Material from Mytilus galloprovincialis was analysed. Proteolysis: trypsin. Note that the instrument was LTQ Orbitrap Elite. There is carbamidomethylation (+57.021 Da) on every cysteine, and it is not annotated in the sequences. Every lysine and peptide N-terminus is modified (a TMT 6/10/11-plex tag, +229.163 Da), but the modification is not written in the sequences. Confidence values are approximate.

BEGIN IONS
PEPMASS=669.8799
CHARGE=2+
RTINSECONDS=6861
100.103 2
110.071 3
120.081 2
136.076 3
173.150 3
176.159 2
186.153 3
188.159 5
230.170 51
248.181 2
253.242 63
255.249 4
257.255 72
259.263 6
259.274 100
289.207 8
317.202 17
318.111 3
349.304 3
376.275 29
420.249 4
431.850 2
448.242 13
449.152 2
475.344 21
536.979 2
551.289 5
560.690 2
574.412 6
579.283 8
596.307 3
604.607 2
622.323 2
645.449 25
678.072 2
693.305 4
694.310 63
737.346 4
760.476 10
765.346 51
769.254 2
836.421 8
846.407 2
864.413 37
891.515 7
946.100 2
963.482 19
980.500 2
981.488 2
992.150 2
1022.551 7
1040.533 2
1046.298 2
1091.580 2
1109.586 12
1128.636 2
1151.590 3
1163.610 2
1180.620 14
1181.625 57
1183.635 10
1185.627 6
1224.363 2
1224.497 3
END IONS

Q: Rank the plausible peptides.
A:
  SMMDAVVK [almost certain]

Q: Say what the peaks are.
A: 694.31 (b4), 765.35 (b5), 230.17 (tag ion), 864.41 (b6), 376.28 (y1), 645.45 (y4), 475.34 (y2), 963.48 (b7), 317.20 (b1), 448.24 (b2), 760.48 (y5), 579.28 (b3), 836.42 (a6), 289.21 (a1), 891.52 (y6), 1022.55 (y7), 574.41 (y3), 551.29 (a3), 737.35 (a5), 420.25 (a2), 318.11 (int MDA), 449.15 (int MMDA), 846.41 (b6-H2O)

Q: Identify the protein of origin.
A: Phosphoglycerate kinase (MGAL_10B030257, A0A8B6G107), residues 318 to 325.

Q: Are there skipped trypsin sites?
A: There are none.

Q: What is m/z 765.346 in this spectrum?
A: The annotation at m/z 765.346 is b5, which stands for the first 5 residues (SMMDA), charge 1+.